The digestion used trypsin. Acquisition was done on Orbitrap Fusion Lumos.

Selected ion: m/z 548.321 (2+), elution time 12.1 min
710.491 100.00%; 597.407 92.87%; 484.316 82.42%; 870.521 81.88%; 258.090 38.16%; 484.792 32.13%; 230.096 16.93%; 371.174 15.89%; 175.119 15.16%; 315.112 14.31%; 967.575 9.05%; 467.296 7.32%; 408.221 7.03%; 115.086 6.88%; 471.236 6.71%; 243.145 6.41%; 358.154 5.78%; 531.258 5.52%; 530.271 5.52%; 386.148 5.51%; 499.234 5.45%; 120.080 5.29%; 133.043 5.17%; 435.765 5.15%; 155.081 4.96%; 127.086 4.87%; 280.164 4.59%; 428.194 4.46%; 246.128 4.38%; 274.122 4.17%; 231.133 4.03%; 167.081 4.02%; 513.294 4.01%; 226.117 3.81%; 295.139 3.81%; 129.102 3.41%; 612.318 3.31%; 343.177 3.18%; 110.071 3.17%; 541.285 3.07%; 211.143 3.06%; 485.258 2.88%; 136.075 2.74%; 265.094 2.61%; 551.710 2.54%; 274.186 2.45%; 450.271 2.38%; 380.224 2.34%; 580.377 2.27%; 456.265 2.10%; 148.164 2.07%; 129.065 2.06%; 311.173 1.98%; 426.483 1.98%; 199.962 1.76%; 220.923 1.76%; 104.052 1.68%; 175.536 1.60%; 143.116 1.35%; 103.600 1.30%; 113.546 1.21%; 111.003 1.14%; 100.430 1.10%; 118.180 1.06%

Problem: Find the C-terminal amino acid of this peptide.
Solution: Arginine, written R.

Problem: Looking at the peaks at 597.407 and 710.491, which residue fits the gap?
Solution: The match is leucine or isoleucine (L/I): gap 113.084, residue mass 113.084.

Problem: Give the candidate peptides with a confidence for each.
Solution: {"AGPC(cam)ILPIVR": "99%"}

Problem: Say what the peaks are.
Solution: {"127.086": "internal GP-CO", "129.065": "b2+", "133.043": "immonium C(cam)", "155.081": "internal GP", "175.119": "y1+", "211.143": "internal LP", "226.117": "b3+", "230.096": "internal PC(cam)-CO", "246.128": "internal C(cam)I-CO", "258.090": "internal PC(cam)", "274.122": "internal C(cam)I", "274.186": "y2+", "315.112": "internal GPC(cam)", "358.154": "a4+", "371.174": "internal PC(cam)I", "386.148": "b4+", "428.194": "internal GPC(cam)I", "435.765": "y7++", "467.296": "y4-NH3+", "471.236": "a5+", "499.234": "b5+", "580.377": "y5-NH3+", "597.407": "y5+", "612.318": "b6+", "710.491": "y6+", "870.521": "y7+", "967.575": "y8+"}

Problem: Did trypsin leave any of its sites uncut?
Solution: Zero.

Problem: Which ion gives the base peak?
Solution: At m/z 710.491: y6+, corresponding to the last 6 residues (ILPIVR), charge 1+.

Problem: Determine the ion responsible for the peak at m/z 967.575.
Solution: Assignment for m/z 967.575: y8+, i.e. the last 8 residues (PCILPIVR), charge 1+.